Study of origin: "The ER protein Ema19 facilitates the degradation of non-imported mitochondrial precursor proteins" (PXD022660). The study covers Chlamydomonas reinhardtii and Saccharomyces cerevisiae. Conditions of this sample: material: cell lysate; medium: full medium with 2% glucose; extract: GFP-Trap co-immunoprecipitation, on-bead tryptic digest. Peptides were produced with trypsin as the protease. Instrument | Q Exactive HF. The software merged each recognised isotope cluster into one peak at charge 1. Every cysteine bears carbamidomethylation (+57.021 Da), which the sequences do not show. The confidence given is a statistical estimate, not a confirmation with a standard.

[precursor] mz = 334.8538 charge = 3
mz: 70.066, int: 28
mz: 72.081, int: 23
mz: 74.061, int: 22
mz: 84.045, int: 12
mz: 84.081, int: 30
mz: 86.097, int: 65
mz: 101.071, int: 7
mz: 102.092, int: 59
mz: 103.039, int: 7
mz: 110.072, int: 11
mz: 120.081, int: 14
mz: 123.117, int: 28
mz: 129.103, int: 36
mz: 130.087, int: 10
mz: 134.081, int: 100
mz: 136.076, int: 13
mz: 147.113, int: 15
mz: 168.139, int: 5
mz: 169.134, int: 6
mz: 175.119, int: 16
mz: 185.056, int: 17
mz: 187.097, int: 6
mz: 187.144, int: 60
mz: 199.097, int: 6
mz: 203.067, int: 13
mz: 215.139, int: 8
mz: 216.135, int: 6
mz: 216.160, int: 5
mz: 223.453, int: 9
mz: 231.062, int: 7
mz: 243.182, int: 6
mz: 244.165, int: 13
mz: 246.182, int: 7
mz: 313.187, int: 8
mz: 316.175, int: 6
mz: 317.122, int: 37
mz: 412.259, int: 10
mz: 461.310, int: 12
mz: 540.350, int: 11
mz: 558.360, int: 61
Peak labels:
147.113,y1
74.061,y1 2+
246.182,y2
461.310,y4
558.360,y5
215.139,b2
129.103,y1-H2O
130.087,y1-NH3
540.350,y5-H2O
187.144,a2
313.187,int. PSK
412.259,int. PSKV
70.066,imm(P)
72.081,imm(V)
84.081,imm(K-NH3)
86.097,imm(L/I)
Suggested sequence: TLDDPSKVK [99%]
Elemental formula: C43H75N11O16 | Error: +0.2 ppm | Share of listed intensity explained: 50% | Cleavages seen: 5 of 8 | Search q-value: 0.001 | Species: Saccharomyces cerevisiae | Residues whose order the peaks leave open: T1-L2, S6-K7